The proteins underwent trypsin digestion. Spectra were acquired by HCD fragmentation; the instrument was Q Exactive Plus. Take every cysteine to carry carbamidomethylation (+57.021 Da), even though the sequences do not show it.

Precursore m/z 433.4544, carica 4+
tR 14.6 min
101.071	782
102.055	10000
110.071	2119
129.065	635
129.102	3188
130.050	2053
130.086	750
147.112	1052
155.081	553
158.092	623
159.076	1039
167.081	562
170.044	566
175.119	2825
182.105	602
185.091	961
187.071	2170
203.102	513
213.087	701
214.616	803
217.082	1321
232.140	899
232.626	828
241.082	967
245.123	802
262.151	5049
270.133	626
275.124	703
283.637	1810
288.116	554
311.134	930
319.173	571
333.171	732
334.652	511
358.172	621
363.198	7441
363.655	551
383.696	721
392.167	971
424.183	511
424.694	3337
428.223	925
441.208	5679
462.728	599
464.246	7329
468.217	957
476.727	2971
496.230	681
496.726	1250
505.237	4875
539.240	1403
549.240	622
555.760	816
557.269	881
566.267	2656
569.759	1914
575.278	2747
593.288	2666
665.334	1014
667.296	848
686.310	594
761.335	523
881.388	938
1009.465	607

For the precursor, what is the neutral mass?
Mass (neutral) 1729.788 Da, computed as (m/z − 1.00728) × 4.

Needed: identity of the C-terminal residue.
R, that is, arginine.

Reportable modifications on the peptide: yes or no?
No, nothing to report.

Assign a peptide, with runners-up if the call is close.
KNDAHVTDAGEETTSR
Confidence: very strong

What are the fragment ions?
101.07 internal AG-CO
102.06 imm(E)
110.07 imm(H)
129.07 internal AG
158.09 y(1)-NH3
159.08 internal DA-CO
175.12 y(1)
182.11 y(3)++
185.09 internal TT-H2O
187.07 internal DA
203.10 internal TT
217.08 internal TD
232.63 y(4)++
245.12 y(2)-NH3
262.15 y(2)
275.12 b(5)-NH3++
283.64 b(5)++
288.12 internal TDA
333.17 b(6)++
358.17 b(3)
363.20 y(3)
383.70 b(7)++
441.21 b(8)++
464.25 y(4)
468.22 b(9)-NH3++
476.73 b(9)++
496.23 b(10)-H2O++
496.73 b(10)-NH3++
505.24 b(10)++
549.24 b(5)-NH3
566.27 b(5)
569.76 b(11)++
575.28 y(5)-H2O
593.29 y(5)
665.33 b(6)
761.34 y(7)-H2O
1009.47 b(10)